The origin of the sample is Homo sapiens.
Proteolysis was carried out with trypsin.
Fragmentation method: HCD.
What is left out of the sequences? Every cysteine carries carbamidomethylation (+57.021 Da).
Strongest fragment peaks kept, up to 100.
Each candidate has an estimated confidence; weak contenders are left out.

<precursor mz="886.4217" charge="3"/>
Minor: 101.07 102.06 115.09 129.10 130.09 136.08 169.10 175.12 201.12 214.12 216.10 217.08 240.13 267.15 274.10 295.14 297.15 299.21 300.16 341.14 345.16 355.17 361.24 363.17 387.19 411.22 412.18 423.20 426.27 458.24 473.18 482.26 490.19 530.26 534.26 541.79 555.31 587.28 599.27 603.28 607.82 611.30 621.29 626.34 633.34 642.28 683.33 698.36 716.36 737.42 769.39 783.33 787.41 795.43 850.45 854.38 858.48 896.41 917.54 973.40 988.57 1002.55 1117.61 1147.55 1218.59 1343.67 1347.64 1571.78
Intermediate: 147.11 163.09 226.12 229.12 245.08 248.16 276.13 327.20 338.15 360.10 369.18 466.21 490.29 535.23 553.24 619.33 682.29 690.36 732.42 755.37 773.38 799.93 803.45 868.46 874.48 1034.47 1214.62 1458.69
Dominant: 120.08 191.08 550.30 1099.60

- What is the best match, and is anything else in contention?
  [Carbamyl]-FFQSFSDALIDEDPQAALEELTK
Posterior probability: 0.99
Alternatives: none

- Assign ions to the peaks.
  101.07  imm Q
102.06  imm E
120.08  imm F
129.10  y1-18
130.09  y1-17
147.11  y1
163.09  a1
191.08  b1
201.12  int. ID-28
216.10  int. QS
217.08  int. DE-28
226.12  int. PQ
229.12  int. ID
245.08  int. DE
248.16  y2
274.10  int. SDA
276.13  int. FQ
297.15  int. PQA
300.16  int. DAL
338.15  b2
341.14  int. DPQ
345.16  int. FQS-18
360.10  int. DED
361.24  y3
363.17  int. FQS
387.19  int. SDAL
412.18  int. DPQA
466.21  b3
473.18  int. IDED
490.29  y4
535.23  b4-18
541.79  y10-17^2+
550.30  y10^2+
553.24  b4
607.82  y11^2+
619.33  y5
732.42  y6
803.45  y7
874.48  y8
973.40  b8
1002.55  y9
1099.60  y10
1214.62  y11
1343.67  y12
1458.69  y13
1571.78  y14

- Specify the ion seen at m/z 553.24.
  The peak at m/z 553.24 comes from b4, that is, the first 4 residues (FFQS), charge 1+.

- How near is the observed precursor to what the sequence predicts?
  Using the theoretical m/z of 886.4254, one obtains an error of -4.2 ppm.